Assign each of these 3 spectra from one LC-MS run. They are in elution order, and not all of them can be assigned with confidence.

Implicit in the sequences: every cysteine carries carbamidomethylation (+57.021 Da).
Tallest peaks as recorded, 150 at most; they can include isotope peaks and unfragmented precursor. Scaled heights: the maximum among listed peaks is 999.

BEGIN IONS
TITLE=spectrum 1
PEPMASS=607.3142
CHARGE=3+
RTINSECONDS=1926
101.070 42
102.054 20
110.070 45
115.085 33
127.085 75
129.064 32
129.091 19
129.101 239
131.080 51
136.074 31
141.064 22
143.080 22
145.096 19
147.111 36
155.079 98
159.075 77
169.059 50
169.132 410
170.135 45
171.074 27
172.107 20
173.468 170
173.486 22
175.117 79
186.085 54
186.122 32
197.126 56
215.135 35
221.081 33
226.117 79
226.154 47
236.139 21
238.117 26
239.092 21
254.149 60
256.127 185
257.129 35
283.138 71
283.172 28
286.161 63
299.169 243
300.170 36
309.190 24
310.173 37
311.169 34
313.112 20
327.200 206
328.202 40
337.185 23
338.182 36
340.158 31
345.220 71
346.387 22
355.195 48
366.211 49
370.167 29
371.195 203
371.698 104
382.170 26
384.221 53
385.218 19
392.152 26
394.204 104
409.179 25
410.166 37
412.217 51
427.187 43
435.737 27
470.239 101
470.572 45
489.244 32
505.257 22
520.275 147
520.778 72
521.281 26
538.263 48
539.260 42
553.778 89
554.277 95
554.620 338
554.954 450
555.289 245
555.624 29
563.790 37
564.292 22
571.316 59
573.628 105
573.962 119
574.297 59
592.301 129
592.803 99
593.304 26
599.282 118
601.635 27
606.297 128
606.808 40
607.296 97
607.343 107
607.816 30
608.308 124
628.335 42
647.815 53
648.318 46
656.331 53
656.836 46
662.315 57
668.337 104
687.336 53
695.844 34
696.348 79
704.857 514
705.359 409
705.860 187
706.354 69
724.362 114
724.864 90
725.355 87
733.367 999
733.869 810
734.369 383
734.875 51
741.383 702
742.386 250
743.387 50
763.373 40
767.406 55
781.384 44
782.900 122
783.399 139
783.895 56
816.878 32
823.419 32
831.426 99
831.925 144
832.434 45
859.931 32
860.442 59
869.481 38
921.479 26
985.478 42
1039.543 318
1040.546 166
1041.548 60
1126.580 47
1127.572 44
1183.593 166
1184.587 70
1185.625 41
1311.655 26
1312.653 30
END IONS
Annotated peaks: y1+ at 175.117 | y3+ at 345.220 | y5+ at 571.316 | y5++ at 286.161 | y6+ at 628.335 | y7+ at 741.383 | y7++ at 371.195 | y8+ at 869.481 | y10+ at 1039.543 | y10++ at 520.275 | y11+ at 1126.580 | y11++ at 563.790 | y12+ at 1183.593 | y12++ at 592.301 | y13+ at 1311.655 | y13++ at 656.331 | y14++ at 704.857 | y15++ at 733.367 | y16++ at 782.900 | y17++ at 831.426 | y17+++ at 554.620 | y18++ at 859.931 | y18+++ at 573.628 | b2+ at 159.075 | b3+ at 256.127 | b4+ at 355.195 | b5+ at 412.217 | b9+ at 781.384 | y7-NH3+ at 724.362 | y13-NH3++ at 647.815 | y14-H2O++ at 695.844 | y14-NH3++ at 696.348 | b2-H2O+ at 141.064 | b3-H2O+ at 238.117 | b4-H2O+ at 337.185 | b5-H2O+ at 394.204 | b9-H2O+ at 763.373 | a2+ at 131.080 | a4+ at 327.200 | a5+ at 384.221 | parent-NH3+++ at 601.635 | GP-CO internal at 127.085 | P(ox)G-CO internal at 143.080 | GP internal at 155.079 | PV-CO internal at 169.132 | P(ox)G internal at 171.074 | QG internal at 186.085 | GK internal at 186.122 | PV internal at 197.126 | PQ internal at 226.117 | GPV internal at 254.149 | GPQ internal at 283.138 | P(ox)GK internal at 299.169 | GPVG internal at 311.169 | GPQG internal at 340.158 | PQGS internal at 370.167 | Q immonium at 101.070 | E immonium at 102.054 | PV-CO internal 13C at 170.135 | b3+ 13C at 257.129 | P(ox)GK internal 13C at 300.170 | a4+ 13C at 328.202 | y7++ 13C at 371.698 | y10++ 13C at 520.778 | y10++ 13C2 at 521.281 | y17+++ 13C at 554.954 | y17+++ 13C2 at 555.289 | y17+++ 13C3 at 555.624 | y11++ 13C at 564.292 | y18+++ 13C at 573.962 | y18+++ 13C2 at 574.297 | y12++ 13C at 592.803 | y12++ 13C2 at 593.304 | y13-NH3++ 13C at 648.318 | y13++ 13C at 656.836 | y14++ 13C at 705.359 | y14++ 13C2 at 705.860 | y15++ 13C at 733.869 | y15++ 13C2 at 734.369 | y15++ 13C3 at 734.875 | y7+ 13C at 742.386 | y7+ 13C2 at 743.387 | y16++ 13C at 783.399 | y16++ 13C2 at 783.895 | y17++ 13C at 831.925 | y17++ 13C2 at 832.434 | y10+ 13C at 1040.546 | y10+ 13C2 at 1041.548 | y12+ 13C at 1184.587 | y13+ 13C at 1312.653
ID: TGPVGPQGSP(ox)GKP(ox)GPEGLR, fair, 75%

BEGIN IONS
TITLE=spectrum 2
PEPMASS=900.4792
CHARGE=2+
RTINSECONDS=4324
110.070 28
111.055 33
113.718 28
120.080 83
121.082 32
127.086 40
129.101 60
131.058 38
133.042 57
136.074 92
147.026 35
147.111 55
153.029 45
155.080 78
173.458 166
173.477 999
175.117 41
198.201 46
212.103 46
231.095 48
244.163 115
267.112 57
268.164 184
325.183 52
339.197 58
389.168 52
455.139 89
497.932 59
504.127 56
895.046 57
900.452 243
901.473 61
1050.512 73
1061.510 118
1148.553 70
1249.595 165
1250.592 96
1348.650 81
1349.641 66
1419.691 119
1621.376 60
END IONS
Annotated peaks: y1+ at 147.111 | y2+ at 244.163 | y10+ at 1061.510 | y11+ at 1148.553 | y12+ at 1249.595 | y13+ at 1348.650 | y14+ at 1419.691 | b2+ at 155.080 | b3+ at 268.164 | y1-H2O+ at 129.101 | a2+ at 127.086 | F immonium at 120.080 | y12+ 13C at 1250.592
ID: GPIIAVTSPN(deam)NSFSAVPK, tentative, 50% or GPIIAVTSPNN(deam)SFSAVPK, tentative, 45%

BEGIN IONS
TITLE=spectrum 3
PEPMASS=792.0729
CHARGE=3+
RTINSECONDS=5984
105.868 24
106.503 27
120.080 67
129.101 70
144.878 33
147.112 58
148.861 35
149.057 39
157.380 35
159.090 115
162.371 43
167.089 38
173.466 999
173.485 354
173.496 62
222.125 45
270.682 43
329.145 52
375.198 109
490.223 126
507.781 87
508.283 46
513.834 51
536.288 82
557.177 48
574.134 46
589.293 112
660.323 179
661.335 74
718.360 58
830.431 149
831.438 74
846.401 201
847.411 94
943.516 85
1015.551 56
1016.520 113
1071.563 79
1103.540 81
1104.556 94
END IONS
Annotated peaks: y1+ at 147.112 | y4+ at 375.198 | y5+ at 490.223 | y8+ at 846.401 | y10+ at 1016.520 | y11+ at 1103.540 | b6+ at 589.293 | b7+ at 660.323 | b9+ at 830.431 | b10+ at 943.516 | b12+ at 1071.563 | y1-H2O+ at 129.101 | AGAE internal at 329.145 | F immonium at 120.080 | W immonium at 159.090 | b9+ 13C at 831.438 | y8+ 13C at 847.411
ID: IN(deam)GFVGAVALAGAESGLWAVDGGNK, fair, 80%

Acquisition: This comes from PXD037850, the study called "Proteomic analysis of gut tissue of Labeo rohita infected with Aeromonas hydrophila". The biological source of the sample is Labeo rohita. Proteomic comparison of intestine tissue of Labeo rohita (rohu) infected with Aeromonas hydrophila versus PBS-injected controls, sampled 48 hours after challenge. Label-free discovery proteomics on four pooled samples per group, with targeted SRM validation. Experimental condition: material: intestine tissue; treatment: vehicle (PBS injection); time: 48 hours post infection. enzyme=trypsin. Instrument and fragmentation method: Orbitrap Fusion, HCD.